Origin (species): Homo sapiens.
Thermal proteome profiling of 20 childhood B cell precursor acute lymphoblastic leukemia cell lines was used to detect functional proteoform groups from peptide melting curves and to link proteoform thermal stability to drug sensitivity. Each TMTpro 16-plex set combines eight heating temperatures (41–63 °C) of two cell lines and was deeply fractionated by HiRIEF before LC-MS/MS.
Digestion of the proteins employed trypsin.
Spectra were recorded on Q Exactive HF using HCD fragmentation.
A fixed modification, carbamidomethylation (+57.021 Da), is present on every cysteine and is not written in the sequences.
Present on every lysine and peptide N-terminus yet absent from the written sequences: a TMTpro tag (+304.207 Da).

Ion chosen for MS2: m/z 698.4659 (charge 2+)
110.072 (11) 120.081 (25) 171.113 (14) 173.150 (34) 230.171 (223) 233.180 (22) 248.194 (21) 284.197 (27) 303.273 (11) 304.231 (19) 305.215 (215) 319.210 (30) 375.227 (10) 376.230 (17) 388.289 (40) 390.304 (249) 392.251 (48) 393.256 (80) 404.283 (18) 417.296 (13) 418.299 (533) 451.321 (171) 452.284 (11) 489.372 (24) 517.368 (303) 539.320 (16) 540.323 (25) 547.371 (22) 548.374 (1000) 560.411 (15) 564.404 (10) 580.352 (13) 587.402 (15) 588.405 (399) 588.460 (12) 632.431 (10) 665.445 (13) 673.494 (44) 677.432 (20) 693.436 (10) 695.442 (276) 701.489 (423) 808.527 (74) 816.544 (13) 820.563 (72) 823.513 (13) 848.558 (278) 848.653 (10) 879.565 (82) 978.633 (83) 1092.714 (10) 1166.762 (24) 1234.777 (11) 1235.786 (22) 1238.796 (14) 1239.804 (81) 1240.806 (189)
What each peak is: 548.374 y2 | 418.299 b1 | 701.489 b4 | 588.405 b3 | 517.368 b2 | 848.558 b5 | 695.442 y3 | 390.304 a1 | 305.215 cleaved tag | 451.321 y1 | 978.633 y6 | 879.565 y5 | 808.527 y4 | 820.563 a5 | 673.494 a4 | 284.197 VAL internal | 120.081 F immonium | 489.372 a2 | 677.432 y3-H2O | 560.411 a3 | 171.113 VA internal
Putative peptide: IVALFPK [secure, 99%]
Chemical formula: C56[13C]14H116N10[15N]4O14; Calculated mass: 1394.9147 Da; Bonds covered: 6 of 6; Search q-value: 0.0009; Protein: Glycogen phosphorylase, liver form (PYGL, P06737); Order not fixed by the main ion series: none